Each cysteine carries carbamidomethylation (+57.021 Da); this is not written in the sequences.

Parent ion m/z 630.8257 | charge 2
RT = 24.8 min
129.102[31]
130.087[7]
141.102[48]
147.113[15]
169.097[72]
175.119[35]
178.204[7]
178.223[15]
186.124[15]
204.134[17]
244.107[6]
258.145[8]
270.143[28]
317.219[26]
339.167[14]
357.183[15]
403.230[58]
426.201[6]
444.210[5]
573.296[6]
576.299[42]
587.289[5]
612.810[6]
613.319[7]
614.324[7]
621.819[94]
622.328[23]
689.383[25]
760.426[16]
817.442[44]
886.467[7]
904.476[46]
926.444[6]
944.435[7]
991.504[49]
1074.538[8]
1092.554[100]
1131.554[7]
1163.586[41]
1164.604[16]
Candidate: PATSSGALGSDLGK - high
Chemical formula: C52H89N15O21
Share of listed intensity explained: 79%
Bond coverage: 11 of 13
Annotation: 129.10: y1-H2O, 130.09: y1-NH3, 141.10: a2, 147.11: y1, 169.10: b2, 186.12: y2-H2O, 204.13: y2, 258.15: int LGS, 270.14: b3, 317.22: y3, 339.17: b4-H2O, 426.20: b5-H2O, 444.21: b5, 573.30: y13-H2O(2+), 576.30: y6, 621.82: parent-H2O(2+), 689.38: y7, 760.43: y8, 817.44: y9, 886.47: y10-H2O, 904.48: y10, 944.44: b11, 991.50: y11, 1074.54: y12-H2O, 1092.55: y12, 1163.59: y13

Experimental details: Experimental condition: run type: standard; material: synthetic tryptic peptide pool. Spectra from Orbitrap Fusion ETD, fragmentation method HCD. Material: synthetic peptides.